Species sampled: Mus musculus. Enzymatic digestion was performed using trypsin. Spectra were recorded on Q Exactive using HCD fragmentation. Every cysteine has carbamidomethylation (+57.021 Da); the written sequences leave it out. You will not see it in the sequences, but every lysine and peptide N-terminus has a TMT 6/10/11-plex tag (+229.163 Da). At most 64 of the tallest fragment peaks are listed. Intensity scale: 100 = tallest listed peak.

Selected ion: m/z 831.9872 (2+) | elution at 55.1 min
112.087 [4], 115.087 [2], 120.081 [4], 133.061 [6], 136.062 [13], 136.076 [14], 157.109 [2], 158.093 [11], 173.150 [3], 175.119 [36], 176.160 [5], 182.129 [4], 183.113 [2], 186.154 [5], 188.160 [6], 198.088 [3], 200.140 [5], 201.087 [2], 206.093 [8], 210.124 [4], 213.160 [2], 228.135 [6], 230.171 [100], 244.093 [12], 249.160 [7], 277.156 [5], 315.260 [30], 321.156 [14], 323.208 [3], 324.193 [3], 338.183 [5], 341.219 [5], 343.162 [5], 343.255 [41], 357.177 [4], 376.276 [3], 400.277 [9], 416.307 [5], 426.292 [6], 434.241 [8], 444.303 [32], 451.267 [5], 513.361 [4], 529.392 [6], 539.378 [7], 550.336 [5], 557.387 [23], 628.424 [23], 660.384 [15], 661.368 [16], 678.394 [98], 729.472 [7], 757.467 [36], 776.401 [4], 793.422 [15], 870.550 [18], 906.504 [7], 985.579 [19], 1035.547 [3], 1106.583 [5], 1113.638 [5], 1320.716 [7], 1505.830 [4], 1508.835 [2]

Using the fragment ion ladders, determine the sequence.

Precursor m/z 831.9872 at 2+ works out to 1661.960 Da neutral mass.

y ladder (C-terminus first), start = water + proton (19.018):
y1 175.119: +156.101 = R
y2 338.183: +163.064 = Y
y3 451.267: +113.084 = L/I
y4 550.336: +99.069 = V
y5 678.394: +128.058 = Q
y6 793.422: +115.028 = tentatively D
y7 906.504: +113.082 = L/I
y8 1035.547: +129.043 = E
y9 1106.583: +71.036 = A
y11 1320.716: +214.133 = perhaps L/I + T (order unknown)
The whole peptide (MH+) lies 342.25 above the last y ion, matching L/I with the terminal +229.16

We read the b series from the N-terminus, starting from a proton (1.007):
b1 343.255: +342.248 = L/I with the terminal +229.16
b2 444.303: +101.048 = T
b3 557.387: +113.084 = L/I
b4 628.424: +71.037 = A
b5 757.467: +129.043 = E
b6 870.550: +113.083 = L/I
b7 985.579: +115.029 = tentatively D
b8 1113.638: +128.059 = Q

Reading, N- to C-terminus: LTLAEL(115.029 Da)QVLYR (unresolved stretches are given as masses). Mass does not tell L from I, so L stands for either.

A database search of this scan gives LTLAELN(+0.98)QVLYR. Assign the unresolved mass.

- N(+0.98): calculated 115.027, observed 115.029
The whole peptide comes to 1661.956 Da, against 1661.960 measured.

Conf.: 99%
Peak annotations: 175.119 y1 | 338.183 y2 | 451.267 y3 | 550.336 y4 | 678.394 y5 | 793.422 y6 | 906.504 y7 | 1035.547 y8 | 1106.583 y9 | 1320.716 y11 | 343.255 b1 | 444.303 b2 | 557.387 b3 | 628.424 b4 | 757.467 b5 | 870.550 b6 | 985.579 b7 | 1113.638 b8 | 157.109 y1-H2O | 158.093 y1-NH3 | 321.156 y2-NH3 | 434.241 y3-NH3 | 661.368 y5-NH3 | 776.401 y6-NH3 | 426.292 b2-H2O | 539.378 b3-H2O | 315.260 a1 | 416.307 a2 | 529.392 a3 | 729.472 a5 | 200.140 int. QV-CO | 201.087 int. AE | 213.160 int. VL | 228.135 int. QV | 244.093 int. N(+0.98)Q | 249.160 int. LY-CO | 277.156 int. LY | 341.219 int. QVL | 343.162 int. N(+0.98)QV | 357.177 int. LN(+0.98)Q | 112.087 immonium R-NH3 | 136.076 immonium Y | 230.171 whole tag